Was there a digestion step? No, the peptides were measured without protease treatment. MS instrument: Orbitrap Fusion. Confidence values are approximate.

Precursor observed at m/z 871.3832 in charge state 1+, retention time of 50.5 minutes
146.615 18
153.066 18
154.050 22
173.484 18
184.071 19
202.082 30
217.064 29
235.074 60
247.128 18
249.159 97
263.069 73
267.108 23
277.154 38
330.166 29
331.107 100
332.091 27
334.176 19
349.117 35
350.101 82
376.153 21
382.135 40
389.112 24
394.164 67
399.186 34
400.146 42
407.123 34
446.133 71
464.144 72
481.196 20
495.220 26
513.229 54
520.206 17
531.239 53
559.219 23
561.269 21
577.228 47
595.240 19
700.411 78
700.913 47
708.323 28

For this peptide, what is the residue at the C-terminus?
L/I, leucine or isoleucine.

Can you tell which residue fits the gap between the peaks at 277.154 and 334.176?
The difference is 57.022, which corresponds to glycine (G), residue mass 57.021.

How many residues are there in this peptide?
The peptide is 8 residues long.

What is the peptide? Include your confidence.
YLGGSM(ox)DL, 0.99

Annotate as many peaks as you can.
184.071 is internal-GGS-H2O, 202.082 is internal-GGS, 247.128 is y2, 249.159 is a2, 277.154 is b2, 330.166 is y3-CH4SO, 332.091 is internal-SM(ox)D-H2O, 334.176 is b3, 349.117 is internal-GGSM(ox), 350.101 is internal-SM(ox)D, 376.153 is y3-H2O, 394.164 is y3, 407.123 is internal-GSM(ox)D, 481.196 is y4, 520.206 is y5-H2O, 531.239 is y6-CH4SO, 561.269 is b6-CH4SO, 577.228 is y6-H2O, 595.240 is y6, 708.323 is y7

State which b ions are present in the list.
b2 and b3.